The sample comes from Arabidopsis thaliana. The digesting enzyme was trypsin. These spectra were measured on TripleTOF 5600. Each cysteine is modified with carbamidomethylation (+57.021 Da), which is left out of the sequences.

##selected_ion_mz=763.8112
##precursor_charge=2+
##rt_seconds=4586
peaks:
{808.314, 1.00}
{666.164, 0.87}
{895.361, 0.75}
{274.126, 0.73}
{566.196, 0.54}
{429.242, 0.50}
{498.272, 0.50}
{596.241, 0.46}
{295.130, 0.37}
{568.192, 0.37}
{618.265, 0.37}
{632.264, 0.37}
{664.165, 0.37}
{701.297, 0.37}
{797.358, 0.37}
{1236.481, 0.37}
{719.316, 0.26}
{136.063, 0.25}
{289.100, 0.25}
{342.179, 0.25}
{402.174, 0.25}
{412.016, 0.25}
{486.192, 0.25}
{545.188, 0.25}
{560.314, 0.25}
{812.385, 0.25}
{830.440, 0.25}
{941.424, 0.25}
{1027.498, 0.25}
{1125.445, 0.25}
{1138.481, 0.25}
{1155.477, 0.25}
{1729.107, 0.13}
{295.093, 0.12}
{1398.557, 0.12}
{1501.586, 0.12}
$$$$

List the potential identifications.
LCQTESPDS(+79.97)PQGK [secure, 99%]

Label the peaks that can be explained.
  429.242 y4
  596.241 y5
  808.314 y7
  895.361 y8
  1125.445 y10
  274.126 b2
  402.174 b3
  632.264 b5
  719.316 b6
  498.272 y5-H3PO4
  1236.481 y11-NH3
  486.192 b4-NH3
  701.297 b6-H2O

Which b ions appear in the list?
b2, b3, b5 and b6.

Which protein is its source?
Chromatin structure-remodeling complex protein SYD (SYD, F4IHS2), residues 1380 to 1392; the same sequence is also encoded elsewhere (other genes: 4).

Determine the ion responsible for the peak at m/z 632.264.
The peak at m/z 632.264 comes from b5, that is, the first 5 residues (LCQTE), charge 1+.